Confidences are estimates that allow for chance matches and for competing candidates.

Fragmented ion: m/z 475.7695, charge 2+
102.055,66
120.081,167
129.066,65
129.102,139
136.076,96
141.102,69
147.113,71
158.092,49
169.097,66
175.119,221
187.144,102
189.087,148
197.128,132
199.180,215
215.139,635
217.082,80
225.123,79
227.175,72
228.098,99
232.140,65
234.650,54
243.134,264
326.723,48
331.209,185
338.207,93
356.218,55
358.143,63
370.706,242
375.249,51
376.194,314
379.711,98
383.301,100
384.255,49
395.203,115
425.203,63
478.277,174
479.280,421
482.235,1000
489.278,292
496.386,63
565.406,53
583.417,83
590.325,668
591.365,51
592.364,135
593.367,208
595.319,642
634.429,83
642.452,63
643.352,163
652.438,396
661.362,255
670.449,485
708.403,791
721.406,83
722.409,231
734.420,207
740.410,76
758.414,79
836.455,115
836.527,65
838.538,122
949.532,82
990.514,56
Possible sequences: {"EILISGYR": "secure, 99%"}
Modified residues: none
Molecular formula: C43H71N11O13
Calculated mass: 949.5233 Da
Mass error: +1.2 ppm
Cleavages seen: 5 of 7
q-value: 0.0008
Order not shown by the fragments: E1-I2, G6-Y7
Labelled peaks: 102.06 a1+; 136.08 imm. Y; 158.09 y1-NH3+; 175.12 y1+; 215.14 a2+; 225.12 b2-H2O+; 243.13 b2+; 338.21 b3-H2O+; 356.22 b3+; 395.20 y3+; 482.24 y4+; 595.32 y5+; 708.40 y6+; 758.41 b7-H2O+

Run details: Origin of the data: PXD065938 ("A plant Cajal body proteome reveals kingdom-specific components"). The sample was taken from Nicotiana benthamiana. Sample conditions: material: leaf nuclear fractions and isolated Cajal bodies; extract: fluorescence-activated sorted nuclei and particles, crosslink reversed; method: label-free, Orbitrap Exploris 480, top20 HCD; pooled peak list. Protein cleavage by trypsin. Multiply charged fragments may be listed at their singly charged m/z, since the data were charge-deconvoluted.